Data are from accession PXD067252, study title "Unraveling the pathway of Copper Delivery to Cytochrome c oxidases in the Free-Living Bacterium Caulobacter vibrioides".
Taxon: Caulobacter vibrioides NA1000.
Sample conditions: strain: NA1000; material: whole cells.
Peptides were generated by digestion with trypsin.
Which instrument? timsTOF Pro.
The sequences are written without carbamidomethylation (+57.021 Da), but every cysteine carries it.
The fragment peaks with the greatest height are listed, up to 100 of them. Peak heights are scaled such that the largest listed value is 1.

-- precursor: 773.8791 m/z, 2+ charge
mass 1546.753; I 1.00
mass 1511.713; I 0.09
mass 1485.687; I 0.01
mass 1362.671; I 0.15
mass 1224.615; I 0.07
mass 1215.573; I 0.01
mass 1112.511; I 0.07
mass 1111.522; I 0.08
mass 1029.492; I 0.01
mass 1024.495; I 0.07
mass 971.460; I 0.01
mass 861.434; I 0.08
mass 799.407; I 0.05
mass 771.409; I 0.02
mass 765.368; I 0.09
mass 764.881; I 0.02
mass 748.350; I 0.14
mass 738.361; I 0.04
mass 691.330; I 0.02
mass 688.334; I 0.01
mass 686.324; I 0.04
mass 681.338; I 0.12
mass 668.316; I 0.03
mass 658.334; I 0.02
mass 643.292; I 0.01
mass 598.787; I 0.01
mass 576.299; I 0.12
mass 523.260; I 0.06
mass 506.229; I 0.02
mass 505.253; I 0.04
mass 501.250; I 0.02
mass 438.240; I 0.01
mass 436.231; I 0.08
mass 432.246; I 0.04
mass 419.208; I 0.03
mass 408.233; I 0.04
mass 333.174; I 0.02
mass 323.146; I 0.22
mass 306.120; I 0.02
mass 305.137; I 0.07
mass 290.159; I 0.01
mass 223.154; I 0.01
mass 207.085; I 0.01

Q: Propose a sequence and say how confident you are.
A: ANHLSYLGDGSVGEK
Match confidence: 99%
Could also be: -

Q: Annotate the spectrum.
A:
333.17,y3
432.25,y4
576.30,y6
691.33,y7
748.35,y8
861.43,y9
1024.50,y10
1111.52,y11
1224.62,y12
681.34,y13++
738.36,y14++
323.15,b3
436.23,b4
523.26,b5
686.32,b6
799.41,b7
971.46,b9
305.14,b3-H2O
306.12,b3-NH3
419.21,b4-NH3
505.25,b5-H2O
506.23,b5-NH3
668.32,b6-H2O
598.79,b12-H2O++
408.23,a4
658.33,a6
764.88,parent-H2O++
765.37,parent-NH3++
1546.75,parent
501.25,internal-HLSY

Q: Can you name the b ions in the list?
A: b3, b4, b5, b6, b7 and b9.

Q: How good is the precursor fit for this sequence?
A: Theoretical m/z = 773.8784, thus error = +0.8 ppm.

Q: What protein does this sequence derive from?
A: Bifunctional protein GlmU (glmU, B8GYT1), residues 354 to 368.